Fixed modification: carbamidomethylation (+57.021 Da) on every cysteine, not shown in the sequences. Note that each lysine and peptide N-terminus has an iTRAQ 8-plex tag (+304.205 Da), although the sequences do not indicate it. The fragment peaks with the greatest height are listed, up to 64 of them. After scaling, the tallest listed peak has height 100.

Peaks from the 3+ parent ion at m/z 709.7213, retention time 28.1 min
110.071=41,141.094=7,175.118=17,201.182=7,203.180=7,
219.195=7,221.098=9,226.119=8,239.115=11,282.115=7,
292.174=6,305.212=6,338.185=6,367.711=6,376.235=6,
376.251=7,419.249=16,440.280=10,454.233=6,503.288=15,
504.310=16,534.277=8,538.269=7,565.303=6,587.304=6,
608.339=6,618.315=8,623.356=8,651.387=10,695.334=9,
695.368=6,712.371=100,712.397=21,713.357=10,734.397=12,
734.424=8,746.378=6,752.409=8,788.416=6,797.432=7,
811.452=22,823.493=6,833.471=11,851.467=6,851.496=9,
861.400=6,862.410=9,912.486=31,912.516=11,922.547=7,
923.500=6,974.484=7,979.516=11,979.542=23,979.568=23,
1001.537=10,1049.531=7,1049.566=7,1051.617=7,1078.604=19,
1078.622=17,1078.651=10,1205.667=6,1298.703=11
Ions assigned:
110.07,immonium H
175.12,y1+
226.12,PQ internal
239.12,HT internal
305.21,whole tag
338.19,VHT internal
376.25,b1+
454.23,y4-NH3+
504.31,b2+
608.34,b9++
651.39,b3+
695.33,y7-NH3+
712.37,y7+
734.42,b4-H2O+
811.45,y8+
833.47,b5-H2O+
851.50,b5+
912.49,y9+
922.55,b6+
979.54,b7+
1049.57,y10+
1078.62,b8+
1298.70,b10-H2O+
Candidate peptides:
1. AQFTVAGVHTVPGSPQAR (confidence 0.99)
Modified residues: only the fixed ones
Calculated monoisotopic mass: 2126.1539 Da
Intensity explained: 52%
Backbone bonds with an ion: 11 of 17
Source protein: Tensin 1 (TNS1, A0ABI7Y9K7)
Protein positions: 1330-1347
Measured neutral mass: 2126.142 Da
Order not fixed by the main ion series: T4-V5, P12-A17

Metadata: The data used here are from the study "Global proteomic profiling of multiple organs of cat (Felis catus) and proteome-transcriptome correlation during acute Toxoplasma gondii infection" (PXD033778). Source species: Felis catus. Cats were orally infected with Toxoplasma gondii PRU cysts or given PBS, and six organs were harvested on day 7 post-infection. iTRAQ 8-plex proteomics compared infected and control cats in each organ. The protein sample was treated with trypsin for digestion. Run on TripleTOF 5600.